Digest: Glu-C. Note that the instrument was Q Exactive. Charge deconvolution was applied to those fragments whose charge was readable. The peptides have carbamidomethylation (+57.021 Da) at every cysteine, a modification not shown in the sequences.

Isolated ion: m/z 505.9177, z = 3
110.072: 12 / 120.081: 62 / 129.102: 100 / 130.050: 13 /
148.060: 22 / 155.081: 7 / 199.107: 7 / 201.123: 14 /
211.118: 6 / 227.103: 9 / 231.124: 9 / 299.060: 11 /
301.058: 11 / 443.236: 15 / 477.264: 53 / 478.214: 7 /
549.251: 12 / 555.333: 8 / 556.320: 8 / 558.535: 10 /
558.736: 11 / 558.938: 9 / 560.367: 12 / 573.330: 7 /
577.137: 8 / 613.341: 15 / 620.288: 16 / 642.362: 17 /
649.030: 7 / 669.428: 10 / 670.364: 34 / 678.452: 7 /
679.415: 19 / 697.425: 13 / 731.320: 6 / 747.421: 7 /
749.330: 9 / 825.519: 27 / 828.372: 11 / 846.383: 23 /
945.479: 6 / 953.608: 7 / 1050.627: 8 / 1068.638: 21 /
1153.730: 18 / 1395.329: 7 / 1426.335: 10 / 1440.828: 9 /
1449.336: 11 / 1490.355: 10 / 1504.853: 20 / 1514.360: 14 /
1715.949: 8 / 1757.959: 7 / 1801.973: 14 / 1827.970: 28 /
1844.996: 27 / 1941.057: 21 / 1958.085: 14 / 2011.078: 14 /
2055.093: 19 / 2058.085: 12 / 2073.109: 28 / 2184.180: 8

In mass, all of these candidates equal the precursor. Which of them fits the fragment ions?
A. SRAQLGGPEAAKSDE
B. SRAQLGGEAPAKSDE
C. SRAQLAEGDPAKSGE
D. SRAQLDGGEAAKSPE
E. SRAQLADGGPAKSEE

SRAQLGGPEAAKSDE, candidate A. Ion types: b and y; matched: 10 for A, 8 for B, 3 for C, 3 for D and 3 for E.

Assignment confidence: very strong
Interpreted peaks: y1-H2O 130.050, y1 148.060, b4 443.236, y4 478.214, y5 549.251, b5 556.320, b6 613.341, y6 620.288, b7 670.364, y7-H2O 731.320, y7 749.330, y8-H2O 828.372, y8 846.383